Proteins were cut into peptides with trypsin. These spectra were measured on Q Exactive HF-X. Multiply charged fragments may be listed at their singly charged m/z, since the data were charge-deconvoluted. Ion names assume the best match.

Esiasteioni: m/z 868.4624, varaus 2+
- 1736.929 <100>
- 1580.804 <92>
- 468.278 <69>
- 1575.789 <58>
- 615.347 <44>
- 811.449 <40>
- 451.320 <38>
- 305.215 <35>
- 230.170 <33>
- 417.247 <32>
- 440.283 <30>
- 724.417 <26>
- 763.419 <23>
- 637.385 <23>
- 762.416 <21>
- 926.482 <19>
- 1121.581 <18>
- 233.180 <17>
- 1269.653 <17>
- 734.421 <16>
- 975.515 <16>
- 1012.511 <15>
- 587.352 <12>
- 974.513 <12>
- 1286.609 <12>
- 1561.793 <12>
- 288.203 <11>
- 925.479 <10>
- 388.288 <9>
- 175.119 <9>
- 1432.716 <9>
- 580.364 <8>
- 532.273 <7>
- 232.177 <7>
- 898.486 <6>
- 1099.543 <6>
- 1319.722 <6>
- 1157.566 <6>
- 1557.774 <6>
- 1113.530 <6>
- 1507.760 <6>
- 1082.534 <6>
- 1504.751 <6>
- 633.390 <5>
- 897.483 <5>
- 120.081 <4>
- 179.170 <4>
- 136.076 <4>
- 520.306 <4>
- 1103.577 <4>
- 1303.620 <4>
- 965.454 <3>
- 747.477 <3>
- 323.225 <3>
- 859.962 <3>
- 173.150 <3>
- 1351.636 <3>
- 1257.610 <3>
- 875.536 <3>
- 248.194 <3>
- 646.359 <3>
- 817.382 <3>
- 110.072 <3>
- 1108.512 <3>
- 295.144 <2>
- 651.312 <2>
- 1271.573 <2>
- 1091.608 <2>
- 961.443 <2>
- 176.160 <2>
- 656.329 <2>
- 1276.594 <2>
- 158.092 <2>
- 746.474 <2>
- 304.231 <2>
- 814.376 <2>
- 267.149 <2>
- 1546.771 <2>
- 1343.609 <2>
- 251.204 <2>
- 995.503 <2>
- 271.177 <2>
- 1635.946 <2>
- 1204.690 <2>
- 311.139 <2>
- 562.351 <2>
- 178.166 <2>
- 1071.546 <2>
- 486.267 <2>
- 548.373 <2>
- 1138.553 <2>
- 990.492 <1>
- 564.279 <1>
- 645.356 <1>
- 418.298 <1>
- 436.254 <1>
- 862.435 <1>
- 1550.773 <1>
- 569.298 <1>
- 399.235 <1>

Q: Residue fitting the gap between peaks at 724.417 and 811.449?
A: The distance between the peaks is 87.032, which fits the residue mass of serine (S), 87.032.

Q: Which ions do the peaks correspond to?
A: y1 = 451.320 | y2 = 580.364 | y3 = 637.385 | y4 = 724.417 | y5 = 811.449 | y6 = 974.513 | y7 = 1121.581 | b1 = 468.278 | b2 = 615.347 | b3 = 762.416 | b4 = 925.479 | b5 = 1012.511 | b6 = 1099.543 | y2-H2O = 562.351 | y7-H2O = 1103.577 | b7-H2O = 1138.553 | a1 = 440.283 | a2 = 587.352 | a3 = 734.421 | a4 = 897.483 | a6 = 1071.546 | immonium F = 120.081 | immonium Y = 136.076 | tag ion = 305.215

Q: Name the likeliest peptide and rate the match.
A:
1. (+304.21)-YFFYSSGEK(+304.21) (confidence 0.99)

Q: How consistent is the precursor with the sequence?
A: The theoretical m/z is 868.4630, which gives an error of -0.7 ppm.